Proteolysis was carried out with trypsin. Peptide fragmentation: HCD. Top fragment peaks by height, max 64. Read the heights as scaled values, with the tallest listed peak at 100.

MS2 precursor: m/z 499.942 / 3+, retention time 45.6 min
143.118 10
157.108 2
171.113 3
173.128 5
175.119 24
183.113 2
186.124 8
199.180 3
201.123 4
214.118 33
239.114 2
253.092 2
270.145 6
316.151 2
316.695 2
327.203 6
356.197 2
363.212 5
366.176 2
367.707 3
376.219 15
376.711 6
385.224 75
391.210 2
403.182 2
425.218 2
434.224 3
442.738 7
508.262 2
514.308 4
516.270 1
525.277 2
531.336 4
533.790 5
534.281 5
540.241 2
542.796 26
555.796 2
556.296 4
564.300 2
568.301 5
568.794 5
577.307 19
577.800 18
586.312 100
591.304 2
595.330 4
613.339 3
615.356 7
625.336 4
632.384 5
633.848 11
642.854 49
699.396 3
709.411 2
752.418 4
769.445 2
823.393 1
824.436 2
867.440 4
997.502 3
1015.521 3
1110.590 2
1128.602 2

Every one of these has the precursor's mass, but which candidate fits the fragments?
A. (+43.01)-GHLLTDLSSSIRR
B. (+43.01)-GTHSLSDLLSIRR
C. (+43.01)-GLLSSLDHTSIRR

Which one? C, (+43.01)-GLLSSLDHTSIRR.

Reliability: 99%
Annotation: {"y1-H2O": 157.11, "int. LS-CO": 173.13, "y1": 175.12, "int. LS-H2O": 183.11, "a2": 186.12, "int. LS": 201.12, "b2": 214.12, "int. HT": 239.11, "int. DH": 253.09, "int. SLD": 316.15, "y5²⁺": 316.70, "b3": 327.20, "int. LDH": 366.18, "y6-H2O²⁺": 376.22, "y6-NH3²⁺": 376.71, "y6²⁺": 385.22, "y10³⁺": 391.21, "int. SSLD": 403.18, "y7-NH3²⁺": 434.22, "y7²⁺": 442.74, "y4-NH3": 514.31, "y4": 531.34, "y9-H2O²⁺": 533.79, "y9-NH3²⁺": 534.28, "y9²⁺": 542.80, "y10-H2O²⁺": 577.31, "y10-NH3²⁺": 577.80, "y10²⁺": 586.31, "y5-NH3": 615.36, "y5": 632.38, "y11-H2O²⁺": 633.85, "y11²⁺": 642.85, "y12²⁺": 699.40, "y6-NH3": 752.42, "y6": 769.45, "y7-NH3": 867.44}